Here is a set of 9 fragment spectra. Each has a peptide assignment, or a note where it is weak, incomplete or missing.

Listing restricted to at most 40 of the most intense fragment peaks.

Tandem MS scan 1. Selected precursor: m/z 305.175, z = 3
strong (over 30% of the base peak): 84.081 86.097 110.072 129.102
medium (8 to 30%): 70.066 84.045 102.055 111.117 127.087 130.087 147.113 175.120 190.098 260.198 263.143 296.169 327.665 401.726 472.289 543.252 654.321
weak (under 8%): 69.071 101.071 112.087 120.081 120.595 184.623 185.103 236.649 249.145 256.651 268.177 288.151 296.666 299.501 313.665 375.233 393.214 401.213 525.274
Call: KRQ(-nh3)EEIK, probability 70%
What each peak is:
147.113	y(1)
260.198	y(2)
393.214	y(6)^2
525.274	b(4)
263.143	b(4)^2
654.321	b(5)
327.665	b(5)^2
129.102	y(1)-18
130.087	y(1)-17
268.177	b(2)-17
299.501	p-17^3
84.045	Imm-E-18
84.081	Imm-K-17
86.097	Imm-L/I
102.055	Imm-E
112.087	Imm-R-17

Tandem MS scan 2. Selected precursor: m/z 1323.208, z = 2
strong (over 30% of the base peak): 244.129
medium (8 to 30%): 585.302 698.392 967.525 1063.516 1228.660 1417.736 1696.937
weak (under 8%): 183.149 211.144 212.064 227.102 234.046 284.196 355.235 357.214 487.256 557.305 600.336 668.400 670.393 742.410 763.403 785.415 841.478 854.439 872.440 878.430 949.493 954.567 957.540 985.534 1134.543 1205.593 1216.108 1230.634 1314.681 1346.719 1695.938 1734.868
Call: LVAAPLFELYDNAPGYGPIISSLPQ, probability 90%
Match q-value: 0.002
Protein's organism: Homo sapiens
Peptide ends: one end was not made by the enzyme
What each peak is:
244.129	y(2)
357.214	y(3)
1228.660	y(12)
284.196	b(3)
355.235	b(4)
841.478	b(8)
954.567	b(9)
1417.736	b(13)
1734.868	b(16)
227.102	y(2)-17
1314.681	p-17^2
183.149	int. PL-28
211.144	int. PL
487.256	int. PLFE
585.302	int. PGYGPI
600.336	int. PLFEL
763.403	int. PLFELY

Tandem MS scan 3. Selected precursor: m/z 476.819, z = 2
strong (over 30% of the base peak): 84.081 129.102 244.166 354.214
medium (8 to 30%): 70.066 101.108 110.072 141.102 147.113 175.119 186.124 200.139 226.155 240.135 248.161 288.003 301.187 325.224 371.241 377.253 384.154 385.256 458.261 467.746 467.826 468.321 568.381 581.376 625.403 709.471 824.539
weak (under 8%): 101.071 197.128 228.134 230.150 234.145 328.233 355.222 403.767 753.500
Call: KAK(cam)PVKPK, probability 70%
What each peak is:
147.113	y(1)
244.166	y(2)
568.381	y(5)
753.500	y(6)
377.253	y(6)^2
824.539	y(7)
200.139	b(2)
385.256	b(3)
581.376	b(5)
709.471	b(6)
403.767	b(7)^2
129.102	y(1)-18
226.155	y(2)-18
101.108	a(1)
325.224	int. PVK
354.214	int. AK(cam)P
70.066	Imm-P
84.081	Imm-K-17

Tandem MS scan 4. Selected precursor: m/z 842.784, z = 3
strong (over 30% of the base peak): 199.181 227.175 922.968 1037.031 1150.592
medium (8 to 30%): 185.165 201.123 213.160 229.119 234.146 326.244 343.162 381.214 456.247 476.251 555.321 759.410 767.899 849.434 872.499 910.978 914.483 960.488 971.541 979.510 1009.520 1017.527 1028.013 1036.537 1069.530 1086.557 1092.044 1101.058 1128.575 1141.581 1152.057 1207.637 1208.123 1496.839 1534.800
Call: IIVENLFYPVTLDVLHQIFSK with a calcium ion in place of two protons (+37.947 Da) (unlocalised), probability 90%
Protein's organism: Homo sapiens
What each peak is:
234.146	y(2)
381.214	y(3)
759.410	y(6)
872.499	y(7)
1534.800	y(13)
767.899	y(13)^2
849.434	y(14)^2
922.968	y(15)^2
979.510	y(16)^2
1036.537	y(17)^2
1101.058	y(18)^2
1150.592	y(19)^2
227.175	b(2)
326.244	b(3)
1028.013	y(17)-17^2
1092.044	y(18)-18^2
1141.581	y(19)-18^2
199.181	a(2)
185.165	int. IV-28
201.123	int. VT
213.160	int. IV
229.119	int. VE
343.162	int. VEN
456.247	int. IVEN
476.251	int. QIFS
1037.031	y(17)^2 isotope

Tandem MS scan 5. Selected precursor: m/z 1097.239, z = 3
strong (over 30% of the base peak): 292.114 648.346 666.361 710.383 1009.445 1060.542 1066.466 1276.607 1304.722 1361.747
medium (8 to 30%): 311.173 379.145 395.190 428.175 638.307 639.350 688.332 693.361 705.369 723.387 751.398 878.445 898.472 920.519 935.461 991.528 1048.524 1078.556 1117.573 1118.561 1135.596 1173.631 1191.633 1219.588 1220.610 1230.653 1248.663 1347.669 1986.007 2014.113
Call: SHIQSLPDLSLLPNVTGGLAPLPSAGDLFSTD(cam), probability 40%
What each peak is:
292.114	y(2)
379.145	y(3)
1066.466	y(10)
1276.607	y(12)
1347.669	y(13)
1986.007	y(20)
666.361	b(6)
878.445	b(8)
991.528	b(9)
1078.556	b(10)
1191.633	b(11)
1304.722	b(12)
2014.113	b(20)
648.346	b(6)-18
1060.542	b(10)-18
1173.631	b(11)-18
311.173	int. PNV

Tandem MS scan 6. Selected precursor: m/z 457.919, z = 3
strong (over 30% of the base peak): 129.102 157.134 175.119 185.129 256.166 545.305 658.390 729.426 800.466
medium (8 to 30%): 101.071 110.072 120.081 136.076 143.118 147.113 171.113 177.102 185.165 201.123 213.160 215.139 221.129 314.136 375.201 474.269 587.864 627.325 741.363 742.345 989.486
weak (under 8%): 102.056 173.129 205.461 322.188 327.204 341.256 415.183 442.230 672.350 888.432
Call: VALVTFNSAAHNK, probability 90%
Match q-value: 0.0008
Protein's organism: Homo sapiens
What each peak is:
147.113	y(1)
627.325	y(6)
741.363	y(7)
888.432	y(8)
989.486	y(9)
171.113	b(2)
129.102	y(1)-18
143.118	a(2)
110.072	Imm-H
120.081	Imm-F

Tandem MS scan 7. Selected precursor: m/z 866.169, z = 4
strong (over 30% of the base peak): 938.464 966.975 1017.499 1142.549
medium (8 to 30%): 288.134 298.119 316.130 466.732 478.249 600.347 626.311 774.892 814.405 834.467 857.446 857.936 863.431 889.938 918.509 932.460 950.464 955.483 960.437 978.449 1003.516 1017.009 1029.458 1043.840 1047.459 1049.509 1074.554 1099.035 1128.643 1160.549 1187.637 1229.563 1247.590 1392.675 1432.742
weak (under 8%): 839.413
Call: EWPQTHQASISYTGPTERPPNEPEETPVQR, probability 90%
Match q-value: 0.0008
Protein's organism: Homo sapiens
What each peak is:
600.347	y(5)
955.483	y(8)
478.249	y(8)^2
1392.675	y(12)
774.892	y(13)^2
839.413	y(14)^2
889.938	y(15)^2
938.464	y(16)^2
966.975	y(17)^2
1017.499	y(18)^2
1099.035	y(19)^2
1142.549	y(20)^2
1049.509	y(28)^3
316.130	b(2)
978.449	b(8)
298.119	b(2)-18
960.437	b(8)-18
1047.459	b(9)-18
1160.549	b(10)-18
1247.590	b(11)-18
288.134	a(2)

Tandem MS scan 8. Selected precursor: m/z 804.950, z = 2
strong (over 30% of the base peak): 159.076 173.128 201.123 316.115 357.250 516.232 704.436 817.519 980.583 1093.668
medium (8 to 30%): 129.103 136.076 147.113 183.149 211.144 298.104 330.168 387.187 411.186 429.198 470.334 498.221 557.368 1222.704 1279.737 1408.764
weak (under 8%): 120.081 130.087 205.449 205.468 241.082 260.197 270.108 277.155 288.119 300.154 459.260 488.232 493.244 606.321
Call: SLE(cam)EIYLFSLPIK, probability 70%
What each peak is:
147.113	y(1)
260.197	y(2)
357.250	y(3)
470.334	y(4)
557.368	y(5)
704.436	y(6)
817.519	y(7)
980.583	y(8)
1093.668	y(9)
1222.704	y(10)
1408.764	y(11)
201.123	b(2)
387.187	b(3)
516.232	b(4)
129.103	y(1)-18
130.087	y(1)-17
498.221	b(4)-18
173.128	a(2)
488.232	a(4)
183.149	int. LP-28
211.144	int. LP
277.155	int. IY
288.119	int. E(cam)E-28
298.104	int. E(cam)E-18
300.154	int. LE(cam)
316.115	int. E(cam)E
411.186	int. LE(cam)E-18
429.198	int. LE(cam)E
120.081	Imm-F
136.076	Imm-Y

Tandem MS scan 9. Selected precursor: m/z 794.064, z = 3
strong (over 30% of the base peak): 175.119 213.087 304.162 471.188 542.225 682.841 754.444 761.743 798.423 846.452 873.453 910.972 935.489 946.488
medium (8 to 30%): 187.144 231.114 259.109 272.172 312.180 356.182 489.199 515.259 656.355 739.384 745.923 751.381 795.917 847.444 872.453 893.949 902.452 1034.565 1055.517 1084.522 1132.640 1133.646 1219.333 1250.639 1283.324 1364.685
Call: EFET(-h2o)AETLLNSEVHMLLEHR, probability 45% or EFE(-h2o)TAETLLNSEVHMLLEHR, probability 25% or E(-h2o)FETAETLLNSEVHMLLEHR, probability 20%
Too few site-determining ions to place the modification firmly.
Protein's organism: Homo sapiens
What each peak is for the leading candidate:
175.119	y(1)
312.180	y(2)
798.423	y(6)
935.489	y(7)
1034.565	y(8)
1250.639	y(10)
1364.685	y(11)
682.841	y(11)^2
739.384	y(12)^2
795.917	y(13)^2
846.452	y(14)^2
910.972	y(15)^2
946.488	y(16)^2
489.199	b(4)
902.452	y(15)-17^2
259.109	b(2)-18
471.188	b(4)-18
542.225	b(5)-18
213.087	int. ET(-h2o)

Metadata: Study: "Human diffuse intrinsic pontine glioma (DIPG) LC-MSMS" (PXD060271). Source organism: Homo sapiens. The sample: material: cells; extract: anti-Flag immunoprecipitation. Protease used: trypsin. Recorded with HCD fragmentation (instrument: Q Exactive HF).